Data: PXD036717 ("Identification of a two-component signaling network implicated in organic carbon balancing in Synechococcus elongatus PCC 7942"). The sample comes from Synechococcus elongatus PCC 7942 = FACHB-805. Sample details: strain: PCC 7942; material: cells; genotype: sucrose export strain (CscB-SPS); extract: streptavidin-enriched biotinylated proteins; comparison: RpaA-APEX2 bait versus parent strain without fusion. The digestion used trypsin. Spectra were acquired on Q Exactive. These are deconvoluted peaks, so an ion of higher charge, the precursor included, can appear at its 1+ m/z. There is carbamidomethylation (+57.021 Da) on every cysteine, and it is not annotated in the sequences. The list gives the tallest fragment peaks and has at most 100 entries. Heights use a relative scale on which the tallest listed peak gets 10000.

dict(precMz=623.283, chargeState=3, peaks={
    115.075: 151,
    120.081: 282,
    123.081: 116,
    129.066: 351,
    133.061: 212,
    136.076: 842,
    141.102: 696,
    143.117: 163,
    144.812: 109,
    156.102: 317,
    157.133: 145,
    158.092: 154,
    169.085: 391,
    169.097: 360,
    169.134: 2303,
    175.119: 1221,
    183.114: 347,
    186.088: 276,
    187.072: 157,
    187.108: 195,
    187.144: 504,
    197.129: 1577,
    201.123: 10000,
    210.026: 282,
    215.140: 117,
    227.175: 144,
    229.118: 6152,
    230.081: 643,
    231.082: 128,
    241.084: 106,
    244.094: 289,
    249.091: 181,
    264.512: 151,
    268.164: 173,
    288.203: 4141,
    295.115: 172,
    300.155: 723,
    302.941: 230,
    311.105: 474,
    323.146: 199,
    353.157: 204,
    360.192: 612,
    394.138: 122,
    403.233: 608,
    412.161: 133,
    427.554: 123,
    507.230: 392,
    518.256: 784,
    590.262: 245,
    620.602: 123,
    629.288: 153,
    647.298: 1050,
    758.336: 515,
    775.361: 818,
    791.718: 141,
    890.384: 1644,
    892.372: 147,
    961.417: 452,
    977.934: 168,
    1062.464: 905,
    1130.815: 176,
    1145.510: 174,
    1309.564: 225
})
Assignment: DLAPVYM[Oxidation]TADQEDDLR
ID confidence: secure, 99%
Intensity explained: 84%
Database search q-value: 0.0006
Precursor neutral mass: 1866.827 Da
Fragment assignments: 136.08 = Imm-Y, 141.10 = AP-CO internal, 158.09 = y1-NH3, 169.10 = AP internal, 169.13 = PV-CO internal, 175.12 = y1, 187.07 = AD internal, 197.13 = PV internal, 201.12 = a2, 229.12 = b2, 231.08 = M[Oxidation]T-H2O internal, 244.09 = DQ internal, 249.09 = M[Oxidation]T internal, 268.16 = APV internal, 288.20 = y2, 300.16 = b3, 311.11 = YM[Oxidation] internal, 360.19 = PVY internal, 403.23 = y3, 507.23 = PVYM[Oxidation] internal, 518.26 = y4, 629.29 = y5-H2O, 647.30 = y5, 758.34 = y6-NH3, 775.36 = y6, 890.38 = y7, 961.42 = y8, 1062.46 = y9, 1145.51 = y10-CH4SO